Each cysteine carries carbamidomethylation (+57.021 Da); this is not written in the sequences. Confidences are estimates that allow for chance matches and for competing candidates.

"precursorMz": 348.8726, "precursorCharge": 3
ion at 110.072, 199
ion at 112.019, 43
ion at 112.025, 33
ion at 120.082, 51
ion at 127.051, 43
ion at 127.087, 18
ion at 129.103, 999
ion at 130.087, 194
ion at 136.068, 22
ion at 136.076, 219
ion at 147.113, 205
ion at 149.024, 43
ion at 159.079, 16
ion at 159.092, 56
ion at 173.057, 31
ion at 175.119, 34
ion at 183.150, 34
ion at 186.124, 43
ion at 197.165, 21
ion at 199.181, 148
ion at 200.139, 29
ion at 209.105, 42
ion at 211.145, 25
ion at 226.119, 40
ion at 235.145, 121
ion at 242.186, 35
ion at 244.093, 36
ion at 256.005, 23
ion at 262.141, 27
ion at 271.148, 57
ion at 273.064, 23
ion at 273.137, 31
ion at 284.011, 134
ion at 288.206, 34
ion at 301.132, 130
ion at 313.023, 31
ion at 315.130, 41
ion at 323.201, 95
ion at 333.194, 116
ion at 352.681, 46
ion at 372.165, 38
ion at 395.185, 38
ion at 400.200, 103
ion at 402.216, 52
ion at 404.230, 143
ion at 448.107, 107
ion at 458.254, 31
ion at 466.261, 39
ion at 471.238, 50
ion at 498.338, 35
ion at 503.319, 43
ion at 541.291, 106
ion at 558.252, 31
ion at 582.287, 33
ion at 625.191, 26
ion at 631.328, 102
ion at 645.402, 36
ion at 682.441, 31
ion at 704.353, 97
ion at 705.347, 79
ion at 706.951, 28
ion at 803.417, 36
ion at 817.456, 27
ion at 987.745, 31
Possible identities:
* LKVYHAWK (high, 99%)
Modified residues: none
Theoretical neutral mass: 1043.5916 Da
Source protein: Unconventional myosin-VI (MYO6, Q9UM54)
Residues: 1118-1125
Organism: Homo sapiens
Stretches of unproven order: none
Matched peaks:
ion at 110.072, 199 (immonium H)
ion at 112.019, 43 (none)
ion at 112.025, 33 (none)
ion at 120.082, 51 (none)
ion at 127.051, 43 (none)
ion at 127.087, 18 (none)
ion at 129.103, 999 (y1-H2O)
ion at 130.087, 194 (y1-NH3)
ion at 136.068, 22 (none)
ion at 136.076, 219 (immonium Y)
ion at 147.113, 205 (y1)
ion at 149.024, 43 (none)
ion at 159.079, 16 (none)
ion at 159.092, 56 (immonium W)
ion at 173.057, 31 (none)
ion at 175.119, 34 (none)
ion at 183.150, 34 (none)
ion at 186.124, 43 (none)
ion at 197.165, 21 (none)
ion at 199.181, 148 (none)
ion at 200.139, 29 (none)
ion at 209.105, 42 (none)
ion at 211.145, 25 (none)
ion at 226.119, 40 (none)
ion at 235.145, 121 (none)
ion at 242.186, 35 (b2)
ion at 244.093, 36 (none)
ion at 256.005, 23 (none)
ion at 262.141, 27 (none)
ion at 271.148, 57 (y4++)
ion at 273.064, 23 (none)
ion at 273.137, 31 (none)
ion at 284.011, 134 (none)
ion at 288.206, 34 (none)
ion at 301.132, 130 (none)
ion at 313.023, 31 (none)
ion at 315.130, 41 (none)
ion at 323.201, 95 (none)
ion at 333.194, 116 (y2)
ion at 352.681, 46 (y5++)
ion at 372.165, 38 (internal YHA)
ion at 395.185, 38 (internal HAW)
ion at 400.200, 103 (internal VYH)
ion at 402.216, 52 (y6++)
ion at 404.230, 143 (y3)
ion at 448.107, 107 (none)
ion at 458.254, 31 (none)
ion at 466.261, 39 (y7++)
ion at 471.238, 50 (internal VYHA)
ion at 498.338, 35 (none)
ion at 503.319, 43 (none)
ion at 541.291, 106 (y4)
ion at 558.252, 31 (none)
ion at 582.287, 33 (none)
ion at 625.191, 26 (none)
ion at 631.328, 102 (none)
ion at 645.402, 36 (none)
ion at 682.441, 31 (none)
ion at 704.353, 97 (y5)
ion at 705.347, 79 (none)
ion at 706.951, 28 (none)
ion at 803.417, 36 (y6)
ion at 817.456, 27 (none)
ion at 987.745, 31 (none)

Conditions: Sampled organism(s): Homo sapiens. Proteins were cut into peptides with trypsin. The fragments were produced by HCD.